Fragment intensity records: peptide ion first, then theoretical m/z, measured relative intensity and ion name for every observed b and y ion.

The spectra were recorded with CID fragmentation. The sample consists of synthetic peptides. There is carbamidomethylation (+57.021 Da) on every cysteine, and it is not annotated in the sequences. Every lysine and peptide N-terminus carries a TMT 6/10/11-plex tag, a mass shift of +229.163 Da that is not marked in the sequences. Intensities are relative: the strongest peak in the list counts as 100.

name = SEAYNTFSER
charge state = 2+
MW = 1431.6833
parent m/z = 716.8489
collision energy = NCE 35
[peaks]
304.162 | 9 [y2]
317.202 | 27 [b1]
320.158 | 2 [y5²⁺]
377.180 | 7 [y6²⁺]
391.194 | 8 [y3]
446.245 | 76 [b2]
458.712 | 4 [y7²⁺]
494.230 | 5 [y8²⁺]
517.282 | 53 [b3]
538.262 | 18 [y4]
558.751 | 7 [y9²⁺]
639.310 | 39 [y5]
680.345 | 66 [b4]
753.353 | 28 [y6]
794.388 | 68 [b5]
895.436 | 60 [b6]
916.416 | 43 [y7]
987.453 | 100 [y8]
1042.504 | 44 [b7]
1116.496 | 41 [y9]
1129.536 | 29 [b8]
1258.579 | 70 [b9]
$$$$

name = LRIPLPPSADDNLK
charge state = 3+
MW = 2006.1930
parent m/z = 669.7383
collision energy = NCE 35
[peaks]
250.181 | 3 [b2²⁺]
306.723 | 2 [b3²⁺]
343.254 | 2 [b1]
355.250 | 3 [b4²⁺]
359.718 | 1 [y4²⁺]
376.276 | 27 [y1]
411.792 | 13 [b5²⁺]
460.318 | 19 [b6²⁺]
489.360 | 11 [y2]
496.267 | 1 [y7²⁺]
499.355 | 4 [b2]
508.845 | 8 [b7²⁺]
544.793 | 9 [y8²⁺]
552.361 | 15 [b8²⁺]
587.879 | 17 [b9²⁺]
593.319 | 100 [y9²⁺]
603.403 | 43 [y3]
612.439 | 5 [b3]
645.393 | 70 [b10²⁺]
698.388 | 1 [y11²⁺]
702.906 | 78 [b11²⁺]
718.430 | 26 [y4]
754.930 | 1 [y12²⁺]
759.927 | 24 [b12²⁺]
816.470 | 15 [b13²⁺]
822.576 | 41 [b5]
832.980 | 3 [y13²⁺]
833.457 | 13 [y5]
904.494 | 8 [y6]
919.629 | 2 [b6]
991.526 | 6 [y7]
1088.578 | 12 [y8]
1103.714 | 1 [b8]
1174.751 | 1 [b9]
1185.631 | 12 [y9]
1289.778 | 2 [b10]
1404.805 | 1 [b11]
$$$$

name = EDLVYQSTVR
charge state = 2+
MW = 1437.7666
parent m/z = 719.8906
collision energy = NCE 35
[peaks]
274.187 | 2 [y2]
359.213 | 16 [b1]
375.235 | 2 [y3]
377.198 | 3 [y6²⁺]
426.732 | 2 [y7²⁺]
462.267 | 5 [y4]
474.240 | 100 [b2]
587.324 | 30 [b3]
590.326 | 7 [y5]
686.392 | 72 [b4]
753.389 | 28 [y6]
849.456 | 26 [b5]
852.457 | 20 [y7]
965.541 | 95 [y8]
977.514 | 22 [b6]
1064.546 | 7 [b7]
1080.568 | 26 [y9]
1165.594 | 6 [b8]
1264.662 | 7 [b9]
$$$$